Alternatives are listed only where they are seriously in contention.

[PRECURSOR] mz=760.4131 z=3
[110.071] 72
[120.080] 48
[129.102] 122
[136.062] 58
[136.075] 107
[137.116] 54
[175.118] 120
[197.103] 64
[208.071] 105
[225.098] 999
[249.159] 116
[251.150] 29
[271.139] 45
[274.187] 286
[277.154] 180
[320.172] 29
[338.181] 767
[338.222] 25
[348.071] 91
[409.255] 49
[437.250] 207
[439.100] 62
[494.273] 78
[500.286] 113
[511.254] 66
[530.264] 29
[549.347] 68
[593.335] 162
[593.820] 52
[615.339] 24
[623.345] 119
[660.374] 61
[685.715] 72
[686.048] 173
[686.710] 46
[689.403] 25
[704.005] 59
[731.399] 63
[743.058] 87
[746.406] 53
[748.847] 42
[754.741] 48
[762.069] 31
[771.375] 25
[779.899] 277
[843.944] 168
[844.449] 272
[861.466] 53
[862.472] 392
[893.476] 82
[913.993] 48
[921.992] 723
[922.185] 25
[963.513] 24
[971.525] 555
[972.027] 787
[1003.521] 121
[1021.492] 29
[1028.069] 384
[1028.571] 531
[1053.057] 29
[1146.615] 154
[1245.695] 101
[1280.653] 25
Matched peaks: [(225.098, "b(2)"), (972.027, "y(18) 2+ M+1"), (338.181, "b(3)"), (921.992, "y(17) 2+"), (971.525, "y(18) 2+"), (1028.571, "y(19) 2+ M+1"), (1028.069, "y(19) 2+"), (274.187, "y(2)"), (779.899, "y(14) 2+"), (844.449, "y(15) 2+ M+1"), (437.250, "b(4)"), (686.048, "y(19) 3+ M+1"), (843.944, "y(15) 2+"), (593.335, "b(6)"), (1003.521, "b(19) 2+"), (175.118, "y(1)"), (500.286, "y(9) 2+"), (893.476, "y(16) 2+"), (494.273, "b(5)"), (685.715, "y(19) 3+"), (110.071, "immonium H"), (197.103, "a(2)"), (731.399, "y(20) 3+"), (409.255, "a(4)"), (120.080, "immonium F"), (754.741, "parent-NH3 3+"), (320.172, "b(3)-H2O"), (1053.057, "b(20) 2+"), (251.150, "HL internal"), (1280.653, "b(12)")]
Top hit: SHLVGVKPFEADRANVVGEVR
Conf.: strong, 90%
Formula: C100H163N31O30
Theoretical neutral mass: 2278.2182 Da
Precursor error: -0.3 ppm
Intensity explained: 74%
From protein: Protein transport protein Sec16A (SEC16A, O15027)
Protein's organism: Homo sapiens

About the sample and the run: The analysed material came from Homo sapiens. Protease for the digest: trypsin. Fragmentation was carried out by HCD.